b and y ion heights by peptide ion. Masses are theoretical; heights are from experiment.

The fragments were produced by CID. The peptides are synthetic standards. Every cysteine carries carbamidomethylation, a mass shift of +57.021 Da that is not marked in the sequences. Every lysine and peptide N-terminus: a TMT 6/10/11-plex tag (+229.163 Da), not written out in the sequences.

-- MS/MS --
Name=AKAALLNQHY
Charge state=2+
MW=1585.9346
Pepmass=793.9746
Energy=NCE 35
m/e|I|label
634.91|999|b(8)++
703.44|809|b(9)++
1268.81|360|b(8)
1026.71|240|b(6)
1140.75|220|b(7)
913.62|210|b(5)
570.88|160|b(7)++
319.14|150|y(2)
674.33|140|y(5)
729.50|100|b(3)
513.86|90|b(6)++
658.47|90|b(2)
561.24|80|y(4)
800.54|80|b(4)
301.21|60|b(1)
429.73|60|y(7)++
457.32|60|b(5)++
643.87|40|y(9)++
929.48|40|y(8)
858.45|30|y(7)
787.41|20|y(6)
1286.74|20|y(9)
465.25|10|y(8)++

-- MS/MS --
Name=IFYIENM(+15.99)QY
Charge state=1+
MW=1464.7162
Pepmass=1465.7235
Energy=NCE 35
m/e|I|label
895.51|999|b(5)
1284.65|869|b(8)
1009.56|859|b(6)
766.47|709|b(4)
653.39|559|b(3)
1156.59|500|b(7)
490.32|200|b(2)
1123.48|70|y(8)
976.41|40|y(7)
813.34|30|y(6)
571.22|10|y(4)

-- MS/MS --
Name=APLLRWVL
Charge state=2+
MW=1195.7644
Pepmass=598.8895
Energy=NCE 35
m/e|I|label
896.57|999|y(7)
533.34|709|b(7)++
390.77|519|b(5)++
301.21|340|b(1)
483.81|250|b(6)++
511.34|160|b(3)
624.43|110|b(4)
231.17|40|y(2)
400.26|30|y(6)++
417.25|30|y(3)
686.43|30|y(5)
780.53|30|b(5)
573.35|20|y(4)
799.52|20|y(6)
448.79|10|y(7)++

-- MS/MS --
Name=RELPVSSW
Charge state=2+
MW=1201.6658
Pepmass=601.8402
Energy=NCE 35
m/e|I|label
499.80|999|b(7)++
824.52|939|b(5)
515.31|539|b(2)
412.76|390|b(5)++
456.28|390|b(6)++
575.28|390|y(5)
628.40|270|b(3)
205.10|230|y(1)
292.13|220|y(2)
688.37|180|y(6)
363.23|170|b(4)++
911.55|170|b(6)
386.27|160|b(1)
998.58|120|b(7)
379.16|100|y(3)
725.45|30|b(4)
817.41|30|y(7)

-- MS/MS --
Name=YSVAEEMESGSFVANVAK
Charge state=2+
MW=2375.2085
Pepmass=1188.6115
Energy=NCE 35
m/e|I|label
830.53|999|y(6)
908.46|979|b(6)
1546.69|789|b(12)
1168.54|699|b(8)
731.46|689|y(5)
779.41|689|b(5)
1208.68|649|y(10)
1121.65|629|y(9)
1039.50|529|b(7)
447.31|480|y(2)
650.37|480|b(4)
1468.77|450|y(12)
660.42|430|y(4)
579.33|420|b(3)
1337.73|420|y(11)
1645.76|380|b(13)
977.60|370|y(7)
1255.57|350|b(9)
480.27|330|b(2)
376.28|320|y(1)
1064.63|280|y(8)
1597.81|260|y(13)
546.38|250|y(3)
1797.89|250|y(15)
1399.62|200|b(11)
1726.85|190|y(14)
1312.59|180|b(10)
1983.99|180|y(17)
1929.91|170|b(16)
393.23|160|b(1)
1716.80|150|b(14)
1830.84|130|b(15)
561.33|120|y(9)++
863.93|60|y(14)++
899.45|60|y(15)++
948.98|60|y(16)++
1896.96|60|y(16)
669.37|40|y(11)++
734.89|40|y(12)++
992.50|40|y(17)++
799.41|30|y(13)++

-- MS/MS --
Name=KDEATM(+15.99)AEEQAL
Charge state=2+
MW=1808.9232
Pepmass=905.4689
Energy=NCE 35
m/e|I|label
839.92|999|b(11)++
804.40|948|b(10)++
702.46|282|b(2)
675.85|230|b(8)++
740.37|230|b(9)++
831.50|128|b(3)
611.33|77|b(7)++
587.43|51|b(1)
1003.58|51|b(5)
1221.65|51|b(7)
1350.70|51|b(8)
1479.74|51|b(9)
575.81|26|b(6)++
1150.62|26|b(6)

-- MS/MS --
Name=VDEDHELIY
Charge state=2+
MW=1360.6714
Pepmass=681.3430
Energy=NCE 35
m/e|I|label
534.26|999|b(7)++
590.81|799|b(8)++
477.72|410|b(6)++
413.20|40|b(5)++
825.39|30|b(5)
954.44|30|b(6)
444.27|20|b(2)
517.23|20|y(8)++
573.31|20|b(3)
688.34|20|b(4)
1067.52|20|b(7)

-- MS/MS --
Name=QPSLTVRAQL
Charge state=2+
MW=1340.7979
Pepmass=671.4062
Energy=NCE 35
m/e|I|label
984.58|999|y(9)
358.23|440|b(1)
605.86|290|b(9)++
506.31|150|b(7)++
756.45|80|b(5)
655.40|60|b(4)
855.51|60|b(6)
542.31|50|b(3)
541.83|40|b(8)++
586.37|30|y(5)
687.41|30|y(6)
887.53|30|y(8)
331.20|20|y(3)
487.30|20|y(4)
800.50|20|y(7)

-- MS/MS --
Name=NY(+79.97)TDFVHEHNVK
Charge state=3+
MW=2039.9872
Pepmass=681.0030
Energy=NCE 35
m/e|I|label
803.32|999|b(4)
658.28|909|b(8)++
619.85|859|y(8)++
726.45|759|y(4)
496.78|589|y(6)++
589.39|559|y(3)
376.28|470|y(1)
1049.45|470|b(6)
727.88|370|y(10)++
783.83|360|b(10)++
475.34|330|y(2)
593.76|300|b(7)++
833.37|300|b(11)++
855.49|270|y(5)
363.73|190|y(4)++
950.39|160|b(5)
1186.51|100|b(7)
546.31|90|y(7)++
587.24|70|b(2)
849.40|50|y(11)++
992.55|50|y(6)
1315.56|50|b(8)
428.25|40|y(5)++
344.21|30|b(1)
688.29|20|b(3)

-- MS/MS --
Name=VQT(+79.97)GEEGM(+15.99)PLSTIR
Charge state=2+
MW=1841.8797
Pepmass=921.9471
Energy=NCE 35
m/e|I|label
890.48|999|y(8)
1205.58|230|y(11)
686.42|110|y(6)
824.38|100|b(5)
953.42|70|b(6)
833.45|50|y(7)
1019.52|50|y(9)
1157.47|50|b(8)
329.24|40|b(1)
457.30|30|b(2)
476.28|30|y(4)
589.37|20|y(5)
638.31|20|b(3)
757.83|20|y(13)++
1010.44|20|b(7)
1367.61|20|b(10)
1386.60|20|y(12)
1668.78|20|b(13)
445.74|10|y(8)++
695.33|10|b(4)

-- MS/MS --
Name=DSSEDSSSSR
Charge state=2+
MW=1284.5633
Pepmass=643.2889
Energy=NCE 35
m/e|I|label
523.25|999|y(5)
763.33|979|b(5)
941.38|210|y(9)
345.20|100|b(1)
519.26|60|b(3)
854.35|60|y(8)
937.39|60|b(7)
432.23|50|b(2)
648.30|50|b(4)
850.36|50|b(6)
1024.43|40|b(8)
1111.46|40|b(9)
767.32|20|y(7)
262.15|10|y(2)
349.18|10|y(3)
427.68|10|y(8)++
436.22|10|y(4)